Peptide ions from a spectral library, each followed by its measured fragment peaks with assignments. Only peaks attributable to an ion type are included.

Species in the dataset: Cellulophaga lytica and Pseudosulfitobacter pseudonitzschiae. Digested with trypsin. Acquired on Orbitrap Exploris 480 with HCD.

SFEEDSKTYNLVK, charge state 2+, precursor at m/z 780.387
{102.055, 6} <imm E>
{120.081, 7} <imm F>
{129.102, 34} <y1-H2O>
{130.087, 21} <y1-NH3>
{136.075, 12} <imm Y>
{147.113, 55} <y1>
{207.113, 100} <a2>
{235.108, 60} <b2>
{246.182, 28} <y2>
{259.092, 6} <EE internal>
{327.203, 9} <NLV internal>
{359.264, 7} <y3>
{364.150, 32} <b3>
{374.119, 8} <EED internal>
{473.303, 12} <y4>
{493.186, 7} <b4>
{534.284, 6} <y9++>
{589.804, 8} <y10-H2O++>
{590.202, 5} <b5-H2O>
{592.741, 6} <b10-NH3++>
{598.816, 21} <y10++>
{601.249, 13} <b10++>
{608.211, 8} <b5>
{636.363, 12} <y5>
{654.330, 33} <y11-H2O++>
{654.820, 9} <y11-NH3++>
{657.788, 8} <b11++>
{663.336, 45} <y11++>
{695.257, 6} <b6>
{719.404, 6} <y6-H2O>
{736.857, 14} <y12++>
{737.417, 31} <y6>
{771.385, 31} <precursor-H2O++>
{865.502, 15} <y7>
{924.396, 7} <b8>
{952.549, 39} <y8>
{1050.529, 5} <y9-NH3>
{1067.569, 40} <y9>
{1069.437, 6} <b9-H2O>
{1087.456, 6} <b9>
{1178.590, 5} <y10-H2O>
{1196.610, 34} <y10>
{1201.504, 24} <b10>
{1307.627, 10} <y11-H2O>
{1314.593, 26} <b11>
{1325.656, 42} <y11>
{1413.643, 9} <b12>
Estimated confidence: high

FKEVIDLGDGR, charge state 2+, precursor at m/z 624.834
{102.055, 3} <imm E>
{120.081, 14} <imm F>
{175.119, 2} <y1>
{201.123, 2} <EV-CO internal>
{229.120, 3} <EV internal>
{232.140, 24} <y2>
{276.171, 26} <b2>
{286.140, 7} <DLG internal>
{357.215, 3} <KEV internal>
{387.205, 5} <b3-H2O>
{388.191, 1} <b3-NH3>
{404.190, 8} <y4>
{405.213, 24} <b3>
{457.228, 1} <EVID internal>
{470.300, 2} <KEVI internal>
{476.286, 4} <a4>
{504.283, 9} <b4>
{517.273, 29} <y5>
{551.299, 19} <y10++>
{599.354, 4} <b5-H2O>
{615.271, 1} <y6-NH3>
{615.831, 3} <precursor-H2O++>
{632.300, 32} <y6>
{732.395, 3} <b6>
{745.384, 50} <y7>
{844.453, 47} <y8>
{955.485, 9} <y9-H2O>
{956.469, 3} <y9-NH3>
{973.495, 100} <y9>
{1017.518, 3} <b9>
{1101.594, 2} <y10>
Estimated confidence: high

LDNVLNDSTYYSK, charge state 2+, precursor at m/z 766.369
{101.108, 3} <imm K>
{129.102, 21} <y1-H2O>
{130.087, 4} <y1-NH3>
{136.076, 15} <imm Y>
{147.113, 11} <y1>
{186.124, 24} <NV-CO internal>
{201.123, 8} <a2>
{214.118, 9} <NV internal>
{216.136, 2} <y2-H2O>
{228.136, 3} <LN internal>
{229.119, 21} <b2>
{230.077, 12} <DN internal>
{234.145, 16} <y2>
{315.169, 3} <a3>
{325.152, 3} <b3-H2O>
{327.203, 3} <NVL internal>
{329.146, 11} <DNV internal>
{343.161, 69} <b3>
{379.199, 9} <y3-H2O>
{397.209, 33} <y3>
{414.235, 30} <a4>
{424.217, 2} <b4-H2O>
{425.206, 4} <b4-NH3>
{442.231, 24} <b4>
{527.320, 4} <a5>
{555.315, 3} <b5>
{560.272, 13} <y4>
{661.314, 7} <y5>
{748.346, 24} <y6>
{863.378, 20} <y7>
{959.415, 4} <y8-H2O>
{960.399, 6} <y8-NH3>
{977.422, 71} <y8>
{1072.492, 5} <y9-H2O>
{1073.479, 6} <y9-NH3>
{1090.506, 100} <y9>
{1189.577, 13} <y10>
{1303.622, 8} <y11>
{1401.630, 2} <y12-NH3>
{1418.641, 7} <y12>
Estimated confidence: high

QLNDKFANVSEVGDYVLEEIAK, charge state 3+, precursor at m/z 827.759
{102.055, 9} <imm E>
{120.081, 12} <imm F>
{129.102, 15} <y1-H2O>
{136.076, 12} <imm Y>
{147.112, 6} <y1>
{169.097, 4} <VS-H2O internal>
{186.088, 4} <AN internal>
{186.125, 7} <NV-CO internal>
{187.109, 4} <VS internal>
{189.087, 4} <SE-CO internal>
{201.124, 6} <y2-NH3>
{214.119, 5} <NV internal>
{214.154, 15} <a2>
{217.083, 12} <SE internal>
{218.151, 13} <y2>
{225.124, 5} <b2-NH3>
{242.150, 12} <b2>
{272.125, 8} <VGD internal>
{316.149, 4} <VSE internal>
{331.233, 7} <y3>
{336.122, 4} <GDY internal>
{432.223, 7} <FANV internal>
{435.191, 5} <VGDY internal>
{453.212, 6} <b4-H2O>
{457.720, 12} <b8-NH3++>
{460.277, 14} <y4>
{466.234, 9} <b8++>
{506.765, 10} <b9-H2O++>
{507.258, 13} <b9-NH3++>
{515.769, 7} <b9++>
{550.281, 11} <b10-H2O++>
{550.778, 13} <b10-NH3++>
{559.285, 5} <b10++>
{589.321, 22} <y5>
{614.803, 19} <b11-H2O++>
{623.806, 11} <b11++>
{664.333, 4} <b12-H2O++>
{702.405, 43} <y6>
{729.357, 6} <b6-NH3>
{746.380, 8} <b6>
{750.356, 6} <b14-H2O++>
{799.413, 5} <b7-H2O>
{800.393, 9} <b7-NH3>
{801.478, 28} <y7>
{817.421, 9} <b7>
{913.445, 4} <b8-H2O>
{914.442, 19} <b8-NH3>
{931.463, 12} <b8>
{964.534, 19} <y8>
{1013.515, 11} <b9-NH3>
{1030.535, 8} <b9>
{1079.558, 24} <y9>
{1100.536, 5} <b10-NH3>
{1118.565, 8} <y10-H2O>
{1120.558, 4} <y20++>
{1136.585, 100} <y10>
{1229.599, 8} <b11-NH3>
{1235.652, 25} <y11>
{1246.618, 7} <b11>
{1346.685, 6} <y12-H2O>
{1364.701, 15} <y12>
{1451.735, 18} <y13>
Estimated confidence: high